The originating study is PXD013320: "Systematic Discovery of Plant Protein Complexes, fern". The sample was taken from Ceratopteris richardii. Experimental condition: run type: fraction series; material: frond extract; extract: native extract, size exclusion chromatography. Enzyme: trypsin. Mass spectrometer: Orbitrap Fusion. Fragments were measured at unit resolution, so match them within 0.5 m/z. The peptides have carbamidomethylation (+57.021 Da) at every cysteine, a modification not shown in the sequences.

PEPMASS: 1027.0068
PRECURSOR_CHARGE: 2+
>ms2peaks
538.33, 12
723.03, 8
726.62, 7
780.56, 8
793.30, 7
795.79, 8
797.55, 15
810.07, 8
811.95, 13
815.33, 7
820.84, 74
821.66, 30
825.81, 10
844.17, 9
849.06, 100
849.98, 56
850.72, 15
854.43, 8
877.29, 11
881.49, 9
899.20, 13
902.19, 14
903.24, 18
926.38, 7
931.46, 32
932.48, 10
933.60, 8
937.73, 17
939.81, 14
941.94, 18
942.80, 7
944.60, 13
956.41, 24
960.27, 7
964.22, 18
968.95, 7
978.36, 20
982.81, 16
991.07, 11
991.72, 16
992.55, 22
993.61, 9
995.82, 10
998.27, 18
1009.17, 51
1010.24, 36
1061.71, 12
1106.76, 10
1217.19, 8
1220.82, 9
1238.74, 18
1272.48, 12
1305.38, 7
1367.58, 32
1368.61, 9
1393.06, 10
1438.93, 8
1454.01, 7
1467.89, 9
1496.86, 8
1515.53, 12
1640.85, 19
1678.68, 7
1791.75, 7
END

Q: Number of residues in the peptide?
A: The peptide is 18 residues long.

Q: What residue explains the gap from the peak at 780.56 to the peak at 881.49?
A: Gap 100.93: threonine (T), residue mass 101.05.

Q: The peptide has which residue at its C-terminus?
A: That is arginine (R).

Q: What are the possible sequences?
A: VANEGSKEEVETELYISR (99%)

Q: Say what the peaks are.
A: 538.33 y4 | 780.56 y6 | 797.55 b8-H2O | 815.33 b8 | 820.84 y14++ | 881.49 y7 | 926.38 b9-H2O | 941.94 y16++ | 944.60 b9 | 992.55 y8-H2O | 993.61 y8-H2O isotope | 1238.74 y10 | 1367.58 y11 | 1368.61 y11 isotope | 1515.53 b14 | 1678.68 b15 | 1791.75 b16